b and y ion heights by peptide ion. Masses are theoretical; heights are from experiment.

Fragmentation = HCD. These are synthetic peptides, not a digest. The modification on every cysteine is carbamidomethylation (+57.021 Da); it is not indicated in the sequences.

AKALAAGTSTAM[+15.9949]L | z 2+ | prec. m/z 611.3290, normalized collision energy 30
(132.102; 140) (y1)
(200.139; 340) (b2)
(271.176; 110) (b3)
(279.137; 1000) (y2)
(350.174; 240) (y3)
(384.261; 220) (b4)
(436.745; 50) (b10²⁺)
(451.222; 70) (y4)
(455.298; 260) (b5)
(472.264; 90) (b11²⁺)
(526.335; 320) (b6)
(538.254; 70) (y5)
(545.782; 170) (b12²⁺)
(583.356; 90) (b7)
(639.302; 30) (y6)
(684.404; 140) (b8)
(696.323; 130) (y7)
(767.360; 100) (y8)
(771.436; 70) (b9)
(838.398; 90) (y9)
(872.484; 160) (b10)
(943.521; 570) (b11)
(1090.556; 120) (b12)

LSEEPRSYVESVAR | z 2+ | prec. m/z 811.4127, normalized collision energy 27
(175.119; 130) (y1)
(246.156; 10) (y2)
(432.257; 180) (y4)
(459.209; 20) (b4)
(561.299; 20) (y5)
(582.312; 1000) (y10²⁺)
(639.304; 20) (b11²⁺)
(646.833; 280) (y11²⁺)
(711.355; 20) (y12²⁺)
(712.362; 20) (b6)
(910.463; 60) (y8)
(1190.569; 110) (b10)
(1376.669; 20) (b12)
(1447.706; 70) (b13)

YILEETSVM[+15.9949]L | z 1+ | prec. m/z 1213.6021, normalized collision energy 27
(277.155; 340) (b2)
(279.137; 1000) (y2)
(378.206; 500) (y3)
(390.239; 260) (b3)
(465.238; 260) (y4)
(519.281; 600) (b4)
(566.285; 860) (y5)
(648.324; 860) (b5)
(695.328; 360) (y6)
(749.372; 900) (b6)
(824.371; 240) (y7)
(836.404; 560) (b7)
(935.472; 720) (b8)
(937.455; 340) (y8)
(1082.507; 640) (b9)

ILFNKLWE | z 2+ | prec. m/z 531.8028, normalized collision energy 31
(148.060; 273) (y1)
(227.175; 636) (b2)
(334.140; 208) (y2)
(575.319; 247) (y4)
(616.382; 416) (b5)
(689.362; 883) (y5)
(729.466; 234) (b6)
(836.430; 1000) (y6)
(949.514; 247) (y7)

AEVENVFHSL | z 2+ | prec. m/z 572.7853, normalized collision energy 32
(110.071; 120) (imm. H)
(132.102; 50) (y1)
(201.087; 1000) (b2)
(219.134; 60) (y2)
(300.155; 130) (b3)
(356.193; 430) (y3)
(429.198; 40) (b4)
(503.261; 300) (y4)
(602.330; 90) (y5)
(716.373; 330) (y6)
(845.415; 420) (y7)
(944.484; 450) (y8)
(1073.526; 40) (y9)

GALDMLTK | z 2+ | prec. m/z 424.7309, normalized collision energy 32
(129.066; 340) (b2)
(147.113; 250) (y1)
(242.150; 40) (b3)
(248.160; 660) (y2)
(357.177; 20) (b4)
(360.702; 60) (y6²⁺)
(361.245; 230) (y3)
(492.285; 420) (y4)
(607.312; 1000) (y5)
(720.396; 590) (y6)

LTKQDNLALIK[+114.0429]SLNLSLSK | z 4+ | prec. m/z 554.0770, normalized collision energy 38
(147.113; 270) (y1)
(215.139; 180) (b2)
(234.145; 730) (y2)
(274.176; 10) (y5²⁺)
(293.663; 10) (b5²⁺)
(343.234; 40) (b3)
(347.229; 310) (y3)
(350.685; 130) (b6²⁺)
(407.227; 90) (b7²⁺)
(434.261; 720) (y4)
(442.745; 30) (b8²⁺)
(471.293; 80) (b4)
(543.330; 30) (y14³⁺)
(547.345; 380) (y5)
(552.325; 360) (y9²⁺)
(586.320; 180) (b5)
(608.867; 260) (y10²⁺)
(661.388; 530) (y6)
(700.362; 670) (b6)
(700.927; 20) (y12²⁺)
(774.472; 300) (y7)
(813.446; 130) (b7)
(861.504; 1000) (y8)
(884.484; 190) (b8)
(990.578; 30) (b17²⁺)
(997.568; 90) (b9)
(1103.642; 400) (y9)
(1216.726; 80) (y10)